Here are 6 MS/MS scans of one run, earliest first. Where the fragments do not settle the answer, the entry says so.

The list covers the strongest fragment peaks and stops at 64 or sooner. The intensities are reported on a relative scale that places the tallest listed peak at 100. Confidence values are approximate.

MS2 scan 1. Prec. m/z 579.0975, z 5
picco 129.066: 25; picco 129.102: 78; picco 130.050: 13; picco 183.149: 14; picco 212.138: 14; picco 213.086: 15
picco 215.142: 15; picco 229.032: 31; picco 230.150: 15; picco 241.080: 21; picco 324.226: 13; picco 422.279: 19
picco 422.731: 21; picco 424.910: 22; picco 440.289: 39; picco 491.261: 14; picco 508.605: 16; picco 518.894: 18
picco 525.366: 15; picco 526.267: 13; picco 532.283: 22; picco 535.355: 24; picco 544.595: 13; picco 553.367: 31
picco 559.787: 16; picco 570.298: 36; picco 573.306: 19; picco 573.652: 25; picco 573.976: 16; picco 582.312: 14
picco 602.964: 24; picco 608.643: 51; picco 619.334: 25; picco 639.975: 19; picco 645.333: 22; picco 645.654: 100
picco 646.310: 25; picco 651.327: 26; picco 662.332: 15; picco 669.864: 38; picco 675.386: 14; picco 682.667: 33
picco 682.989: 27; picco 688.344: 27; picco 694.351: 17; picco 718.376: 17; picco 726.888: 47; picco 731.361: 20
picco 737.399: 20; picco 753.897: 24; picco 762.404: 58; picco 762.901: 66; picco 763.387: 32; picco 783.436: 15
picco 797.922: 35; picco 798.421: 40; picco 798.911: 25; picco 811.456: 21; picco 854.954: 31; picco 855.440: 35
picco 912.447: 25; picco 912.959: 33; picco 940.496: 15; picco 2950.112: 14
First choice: KTPIIEEEQNN[Deamidated]AANTQKHPSRRSEL (more likely than not); KTPIIEEEQN[Deamidated]NAANTQKHPSRRSEL (less likely)
These differ only in where the modification sits.
Matched peaks under the best match:
picco 129.066: 25 (?); picco 129.102: 78 (?); picco 130.050: 13 (?); picco 183.149: 14 (?); picco 212.138: 14 (b2-H2O); picco 213.086: 15 (?)
picco 215.142: 15 (?); picco 229.032: 31 (?); picco 230.150: 15 (b2); picco 241.080: 21 (?); picco 324.226: 13 (internal PII); picco 422.279: 19 (b4-H2O)
picco 422.731: 21 (y7^2); picco 424.910: 22 (?); picco 440.289: 39 (b4); picco 491.261: 14 (y8^2); picco 508.605: 16 (y13^3); picco 518.894: 18 (?)
picco 525.366: 15 (?); picco 526.267: 13 (b9-NH3^2); picco 532.283: 22 (y14^3); picco 535.355: 24 (b5-H2O); picco 544.595: 13 (?); picco 553.367: 31 (b5)
picco 559.787: 16 (?); picco 570.298: 36 (?); picco 573.306: 19 (?); picco 573.652: 25 (?); picco 573.976: 16 (?); picco 582.312: 14 (internal PIIEE)
picco 602.964: 24 (?); picco 608.643: 51 (y16^3); picco 619.334: 25 (y10^2); picco 639.975: 19 (?); picco 645.333: 22 (?); picco 645.654: 100 (?)
picco 646.310: 25 (?); picco 651.327: 26 (y17^3); picco 662.332: 15 (?); picco 669.864: 38 (y11^2); picco 675.386: 14 (?); picco 682.667: 33 (?)
picco 682.989: 27 (?); picco 688.344: 27 (?); picco 694.351: 17 (y18^3); picco 718.376: 17 (y12-NH3^2); picco 726.888: 47 (y12^2); picco 731.361: 20 (?)
picco 737.399: 20 (?); picco 753.897: 24 (y13-NH3^2); picco 762.404: 58 (y13^2); picco 762.901: 66 (y13^2 iso1); picco 763.387: 32 (?); picco 783.436: 15 (?)
picco 797.922: 35 (y14^2); picco 798.421: 40 (y14^2 iso1); picco 798.911: 25 (?); picco 811.456: 21 (b7); picco 854.954: 31 (?); picco 855.440: 35 (y15^2)
picco 912.447: 25 (y16^2); picco 912.959: 33 (?); picco 940.496: 15 (b8); picco 2950.112: 14 (?)

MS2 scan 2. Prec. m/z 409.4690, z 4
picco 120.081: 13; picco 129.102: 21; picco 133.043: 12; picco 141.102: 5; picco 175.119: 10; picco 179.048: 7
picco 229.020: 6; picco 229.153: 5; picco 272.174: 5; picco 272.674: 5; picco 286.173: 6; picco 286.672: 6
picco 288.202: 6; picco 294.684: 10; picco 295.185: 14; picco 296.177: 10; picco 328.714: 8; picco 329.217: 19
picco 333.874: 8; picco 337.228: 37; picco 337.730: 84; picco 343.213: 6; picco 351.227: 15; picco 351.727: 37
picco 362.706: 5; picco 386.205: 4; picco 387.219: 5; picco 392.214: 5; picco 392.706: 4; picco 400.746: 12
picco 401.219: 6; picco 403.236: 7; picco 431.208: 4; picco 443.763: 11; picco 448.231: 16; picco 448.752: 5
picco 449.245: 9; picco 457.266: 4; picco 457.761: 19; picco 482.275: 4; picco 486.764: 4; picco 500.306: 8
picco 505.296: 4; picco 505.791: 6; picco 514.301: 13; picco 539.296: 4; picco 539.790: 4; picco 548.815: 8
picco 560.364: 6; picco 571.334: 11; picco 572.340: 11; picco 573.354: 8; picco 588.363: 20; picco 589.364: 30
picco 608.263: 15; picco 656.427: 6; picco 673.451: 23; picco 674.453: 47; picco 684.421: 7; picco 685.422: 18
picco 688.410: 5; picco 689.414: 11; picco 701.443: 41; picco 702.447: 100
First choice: KRTD[Carbamidomethyl]RSILC[Carbamidomethyl]C[Carbamidomethyl]LR (less likely)
Matched peaks:
picco 120.081: 13 (?); picco 129.102: 21 (?); picco 133.043: 12 (immonium C(cam)); picco 141.102: 5 (?); picco 175.119: 10 (y1); picco 179.048: 7 (?)
picco 229.020: 6 (?); picco 229.153: 5 (?); picco 272.174: 5 (?); picco 272.674: 5 (?); picco 286.173: 6 (?); picco 286.672: 6 (?)
picco 288.202: 6 (y2); picco 294.684: 10 (?); picco 295.185: 14 (?); picco 296.177: 10 (?); picco 328.714: 8 (?); picco 329.217: 19 (?)
picco 333.874: 8 (?); picco 337.228: 37 (?); picco 337.730: 84 (?); picco 343.213: 6 (?); picco 351.227: 15 (?); picco 351.727: 37 (?)
picco 362.706: 5 (?); picco 386.205: 4 (?); picco 387.219: 5 (?); picco 392.214: 5 (b6-H2O^2); picco 392.706: 4 (b6-NH3^2); picco 400.746: 12 (?)
picco 401.219: 6 (b6^2); picco 403.236: 7 (?); picco 431.208: 4 (y3-NH3); picco 443.763: 11 (?); picco 448.231: 16 (y3); picco 448.752: 5 (b7-H2O^2)
picco 449.245: 9 (b7-NH3^2); picco 457.266: 4 (?); picco 457.761: 19 (b7^2); picco 482.275: 4 (?); picco 486.764: 4 (?); picco 500.306: 8 (?)
picco 505.296: 4 (b8-H2O^2); picco 505.791: 6 (b8-NH3^2); picco 514.301: 13 (b8^2); picco 539.296: 4 (?); picco 539.790: 4 (?); picco 548.815: 8 (?)
picco 560.364: 6 (?); picco 571.334: 11 (?); picco 572.340: 11 (?); picco 573.354: 8 (?); picco 588.363: 20 (?); picco 589.364: 30 (?)
picco 608.263: 15 (y4); picco 656.427: 6 (?); picco 673.451: 23 (?); picco 674.453: 47 (?); picco 684.421: 7 (?); picco 685.422: 18 (?)
picco 688.410: 5 (?); picco 689.414: 11 (?); picco 701.443: 41 (?); picco 702.447: 100 (?)

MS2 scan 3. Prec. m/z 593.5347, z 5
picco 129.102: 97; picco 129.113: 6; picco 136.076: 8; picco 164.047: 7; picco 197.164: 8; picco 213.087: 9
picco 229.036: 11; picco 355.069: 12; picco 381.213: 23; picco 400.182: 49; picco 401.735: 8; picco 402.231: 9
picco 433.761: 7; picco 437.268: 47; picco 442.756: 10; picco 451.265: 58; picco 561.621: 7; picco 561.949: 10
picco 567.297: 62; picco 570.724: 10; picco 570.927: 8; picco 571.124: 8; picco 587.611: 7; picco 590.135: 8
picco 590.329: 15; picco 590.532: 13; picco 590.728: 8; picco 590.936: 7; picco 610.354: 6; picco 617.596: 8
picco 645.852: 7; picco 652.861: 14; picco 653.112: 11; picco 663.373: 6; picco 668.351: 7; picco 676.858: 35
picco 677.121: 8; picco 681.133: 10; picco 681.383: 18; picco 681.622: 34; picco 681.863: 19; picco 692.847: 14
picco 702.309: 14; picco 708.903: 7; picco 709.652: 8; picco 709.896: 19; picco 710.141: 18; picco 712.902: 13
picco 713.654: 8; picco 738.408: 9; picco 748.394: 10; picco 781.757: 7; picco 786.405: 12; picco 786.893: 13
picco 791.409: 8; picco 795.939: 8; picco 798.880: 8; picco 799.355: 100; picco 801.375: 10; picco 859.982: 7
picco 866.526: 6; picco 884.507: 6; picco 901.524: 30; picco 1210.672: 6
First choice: KIATPRGAAPPGQKGQAN[Deamidated]ATRIPAKTPPAP (about even); KIATPRGAAPPGQKGQ[Deamidated]ANATRIPAKTPPAP (less likely)
These differ only in where the modification sits.
Matched peaks under the best match:
picco 129.102: 97 (?); picco 129.113: 6 (immonium R); picco 136.076: 8 (?); picco 164.047: 7 (?); picco 197.164: 8 (?); picco 213.087: 9 (?)
picco 229.036: 11 (?); picco 355.069: 12 (?); picco 381.213: 23 (y4); picco 400.182: 49 (?); picco 401.735: 8 (?); picco 402.231: 9 (?)
picco 433.761: 7 (b9^2); picco 437.268: 47 (y9-H2O^2); picco 442.756: 10 (?); picco 451.265: 58 (?); picco 561.621: 7 (?); picco 561.949: 10 (?)
picco 567.297: 62 (?); picco 570.724: 10 (?); picco 570.927: 8 (?); picco 571.124: 8 (?); picco 587.611: 7 (?); picco 590.135: 8 (parent-NH3^5)
picco 590.329: 15 (?); picco 590.532: 13 (?); picco 590.728: 8 (?); picco 590.936: 7 (?); picco 610.354: 6 (y6); picco 617.596: 8 (?)
picco 645.852: 7 (?); picco 652.861: 14 (?); picco 653.112: 11 (?); picco 663.373: 6 (y7-H2O); picco 668.351: 7 (?); picco 676.858: 35 (?)
picco 677.121: 8 (?); picco 681.133: 10 (?); picco 681.383: 18 (y7); picco 681.622: 34 (?); picco 681.863: 19 (?); picco 692.847: 14 (?)
picco 702.309: 14 (?); picco 708.903: 7 (?); picco 709.652: 8 (?); picco 709.896: 19 (?); picco 710.141: 18 (?); picco 712.902: 13 (?)
picco 713.654: 8 (?); picco 738.408: 9 (?); picco 748.394: 10 (?); picco 781.757: 7 (?); picco 786.405: 12 (?); picco 786.893: 13 (?)
picco 791.409: 8 (?); picco 795.939: 8 (y16^2); picco 798.880: 8 (?); picco 799.355: 100 (?); picco 801.375: 10 (?); picco 859.982: 7 (y17^2)
picco 866.526: 6 (b9); picco 884.507: 6 (?); picco 901.524: 30 (?); picco 1210.672: 6 (?)

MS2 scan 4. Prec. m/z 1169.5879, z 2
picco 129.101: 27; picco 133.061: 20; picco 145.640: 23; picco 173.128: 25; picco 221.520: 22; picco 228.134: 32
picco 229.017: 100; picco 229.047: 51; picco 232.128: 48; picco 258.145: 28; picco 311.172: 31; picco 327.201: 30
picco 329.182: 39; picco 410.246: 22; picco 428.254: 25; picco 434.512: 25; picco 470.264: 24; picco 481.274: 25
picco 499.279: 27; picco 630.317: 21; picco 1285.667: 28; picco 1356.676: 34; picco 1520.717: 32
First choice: TVGAVALDC[Carbamidomethyl]KGNVAYATSTGGIVN (highly likely)
Matched peaks:
picco 129.101: 27 (?); picco 133.061: 20 (y1); picco 145.640: 23 (?); picco 173.128: 25 (a2); picco 221.520: 22 (?); picco 228.134: 32 (internal VGA)
picco 229.017: 100 (?); picco 229.047: 51 (?); picco 232.128: 48 (y2); picco 258.145: 28 (b3); picco 311.172: 31 (b4-H2O); picco 327.201: 30 (y3-H2O)
picco 329.182: 39 (b4); picco 410.246: 22 (b5-H2O); picco 428.254: 25 (b5); picco 434.512: 25 (?); picco 470.264: 24 (?); picco 481.274: 25 (b6-H2O)
picco 499.279: 27 (b6); picco 630.317: 21 (y7-NH3); picco 1285.667: 28 (b13); picco 1356.676: 34 (b14); picco 1520.717: 32 (?)

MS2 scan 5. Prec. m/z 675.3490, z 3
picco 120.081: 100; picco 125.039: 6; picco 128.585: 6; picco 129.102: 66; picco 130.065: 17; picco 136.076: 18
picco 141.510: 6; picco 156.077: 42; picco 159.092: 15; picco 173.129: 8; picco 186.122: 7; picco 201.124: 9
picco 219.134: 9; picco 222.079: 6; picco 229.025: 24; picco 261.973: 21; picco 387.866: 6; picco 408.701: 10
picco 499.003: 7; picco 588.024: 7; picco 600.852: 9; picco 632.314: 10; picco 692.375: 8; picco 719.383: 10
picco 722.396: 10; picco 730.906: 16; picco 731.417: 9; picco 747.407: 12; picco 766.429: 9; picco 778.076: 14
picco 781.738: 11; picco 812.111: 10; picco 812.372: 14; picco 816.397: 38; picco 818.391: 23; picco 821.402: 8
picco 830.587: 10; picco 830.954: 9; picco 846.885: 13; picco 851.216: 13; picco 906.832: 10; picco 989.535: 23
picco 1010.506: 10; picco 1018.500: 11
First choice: KGEVFSVLEFAPSNHSFK picked at isotope +1 (highly likely)
Matched peaks:
picco 120.081: 100 (immonium F); picco 125.039: 6 (?); picco 128.585: 6 (?); picco 129.102: 66 (y1-H2O); picco 130.065: 17 (?); picco 136.076: 18 (?)
picco 141.510: 6 (?); picco 156.077: 42 (?); picco 159.092: 15 (?); picco 173.129: 8 (?); picco 186.122: 7 (b2); picco 201.124: 9 (?)
picco 219.134: 9 (?); picco 222.079: 6 (?); picco 229.025: 24 (?); picco 261.973: 21 (?); picco 387.866: 6 (?); picco 408.701: 10 (y7^2)
picco 499.003: 7 (?); picco 588.024: 7 (?); picco 600.852: 9 (?); picco 632.314: 10 (y5); picco 692.375: 8 (?); picco 719.383: 10 (?)
picco 722.396: 10 (?); picco 730.906: 16 (?); picco 731.417: 9 (?); picco 747.407: 12 (b7); picco 766.429: 9 (?); picco 778.076: 14 (?)
picco 781.738: 11 (?); picco 812.111: 10 (?); picco 812.372: 14 (?); picco 816.397: 38 (y7); picco 818.391: 23 (?); picco 821.402: 8 (?)
picco 830.587: 10 (?); picco 830.954: 9 (?); picco 846.885: 13 (?); picco 851.216: 13 (?); picco 906.832: 10 (?); picco 989.535: 23 (b9)
picco 1010.506: 10 (?); picco 1018.500: 11 (?)

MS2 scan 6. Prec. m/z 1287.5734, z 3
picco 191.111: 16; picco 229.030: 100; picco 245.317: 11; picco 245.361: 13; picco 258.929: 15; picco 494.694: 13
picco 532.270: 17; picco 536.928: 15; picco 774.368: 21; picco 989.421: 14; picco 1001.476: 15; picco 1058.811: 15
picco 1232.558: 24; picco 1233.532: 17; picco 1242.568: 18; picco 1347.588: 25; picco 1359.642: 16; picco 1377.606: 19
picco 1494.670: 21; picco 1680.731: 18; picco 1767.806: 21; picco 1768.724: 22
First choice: KTQEDEEEISTSPGVSEFVSDAFDAC[Carbamidomethyl]NLNQEDLR picked at isotope +1 (about even)
Matched peaks:
picco 191.111: 16 (?); picco 229.030: 100 (?); picco 245.317: 11 (?); picco 245.361: 13 (?); picco 258.929: 15 (?); picco 494.694: 13 (?)
picco 532.270: 17 (y4); picco 536.928: 15 (?); picco 774.368: 21 (y6); picco 989.421: 14 (b8); picco 1001.476: 15 (?); picco 1058.811: 15 (?)
picco 1232.558: 24 (y10); picco 1233.532: 17 (y22-NH3^2); picco 1242.568: 18 (?); picco 1347.588: 25 (y11); picco 1359.642: 16 (?); picco 1377.606: 19 (b12)
picco 1494.670: 21 (y12); picco 1680.731: 18 (y14); picco 1767.806: 21 (?); picco 1768.724: 22 (?)

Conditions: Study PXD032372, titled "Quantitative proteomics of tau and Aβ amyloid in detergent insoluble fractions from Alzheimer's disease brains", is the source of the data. This one is from Homo sapiens. Sample conditions: material: frontal cortex; clinical group: Alzheimer's disease. The digestion used Lys-N. Mass spectrometer: Orbitrap Eclipse. Fragmentation method: HCD.